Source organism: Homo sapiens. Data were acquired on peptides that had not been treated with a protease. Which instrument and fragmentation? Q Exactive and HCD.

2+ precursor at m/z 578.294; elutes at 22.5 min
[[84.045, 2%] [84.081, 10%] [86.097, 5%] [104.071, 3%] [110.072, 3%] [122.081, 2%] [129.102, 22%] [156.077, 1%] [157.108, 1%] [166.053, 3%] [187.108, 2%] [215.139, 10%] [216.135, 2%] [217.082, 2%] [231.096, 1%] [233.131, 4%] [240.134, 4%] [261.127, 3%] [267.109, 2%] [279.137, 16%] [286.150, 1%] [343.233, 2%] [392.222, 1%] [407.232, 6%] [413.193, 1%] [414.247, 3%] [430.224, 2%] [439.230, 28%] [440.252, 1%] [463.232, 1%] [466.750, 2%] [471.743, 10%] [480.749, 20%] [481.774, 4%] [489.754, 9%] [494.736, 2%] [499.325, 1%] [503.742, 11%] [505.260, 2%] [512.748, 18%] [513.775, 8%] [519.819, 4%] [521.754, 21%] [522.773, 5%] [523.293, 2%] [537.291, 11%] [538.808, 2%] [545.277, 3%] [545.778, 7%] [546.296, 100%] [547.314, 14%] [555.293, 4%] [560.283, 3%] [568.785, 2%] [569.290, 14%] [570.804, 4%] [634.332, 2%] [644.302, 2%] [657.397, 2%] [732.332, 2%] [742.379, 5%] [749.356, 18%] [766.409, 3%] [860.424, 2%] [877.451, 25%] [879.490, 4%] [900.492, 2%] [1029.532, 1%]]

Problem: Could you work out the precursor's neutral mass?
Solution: 1154.573 Da, from (m/z − 1.00728) × 2.

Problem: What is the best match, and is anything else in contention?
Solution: REKYGDKM(+15.99)L, almost certain, 99%

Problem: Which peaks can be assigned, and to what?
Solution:
mz,ion
546.296,p-CH4SO(2+)
439.230,b7(2+)
877.451,b7
749.356,b6
512.748,b8(2+)
279.137,y2
569.290,p-H2O(2+)
503.742,b8-H2O(2+)
215.139,y2-CH4SO
84.081,K-NH3 immonium
407.232,y3
86.097,L/I immonium
560.283,b4-NH3
261.127,y2-H2O
414.247,b3
343.233,y3-CH4SO
634.332,b5
430.224,b7-H2O(2+)
84.045,E-H2O immonium
860.424,b7-NH3
732.332,b6-NH3
286.150,b2

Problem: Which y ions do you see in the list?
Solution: y2 and y3.

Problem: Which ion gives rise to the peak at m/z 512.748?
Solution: m/z 512.748, ion b8(2+), the first 8 residues (REKYGDKM), charge 2+.

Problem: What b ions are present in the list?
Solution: b2, b3, b5, b6, b7 and b8.

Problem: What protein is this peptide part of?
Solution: Eukaryotic translation initiation factor 3 subunit L (EIF3L, Q9Y262), residues 391 to 399.